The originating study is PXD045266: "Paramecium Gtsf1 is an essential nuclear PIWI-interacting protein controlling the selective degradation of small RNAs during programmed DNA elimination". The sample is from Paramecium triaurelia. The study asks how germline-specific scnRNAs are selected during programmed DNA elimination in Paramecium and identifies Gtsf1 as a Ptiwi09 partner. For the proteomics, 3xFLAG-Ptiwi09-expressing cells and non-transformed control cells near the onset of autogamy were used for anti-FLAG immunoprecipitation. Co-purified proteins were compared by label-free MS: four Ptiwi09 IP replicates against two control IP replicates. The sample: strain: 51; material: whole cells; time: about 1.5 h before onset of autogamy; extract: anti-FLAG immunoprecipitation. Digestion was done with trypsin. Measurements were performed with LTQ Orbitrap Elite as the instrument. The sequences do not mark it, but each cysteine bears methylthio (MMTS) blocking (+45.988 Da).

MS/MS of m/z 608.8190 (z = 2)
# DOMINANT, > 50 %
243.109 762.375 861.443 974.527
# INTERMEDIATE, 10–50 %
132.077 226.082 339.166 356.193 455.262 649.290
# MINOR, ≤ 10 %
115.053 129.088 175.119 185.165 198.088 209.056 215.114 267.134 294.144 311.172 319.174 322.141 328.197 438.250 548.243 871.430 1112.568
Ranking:
#1 NQIVITNDSGR (0.99)
Modified residues: none
Theoretical neutral mass: 1215.6208 Da
Precursor mass error: +2.2 ppm
Bonds covered: 7 of 10
Measured neutral mass: 1215.623 Da
Residues whose order the peaks leave open: N1-Q2, N7-D8, S9-G10
Fragment annotation:
175.119,y1 +R
319.174,y3 +SG
548.243,y5 +ND
649.290,y6 +T
762.375,y7 +I
861.443,y8 +V
974.527,y9 +I
243.109,b2 +NQ
356.193,b3 +I
455.262,b4 +V
226.082,b2-NH3
339.166,b3-NH3
215.114,a2
328.197,a3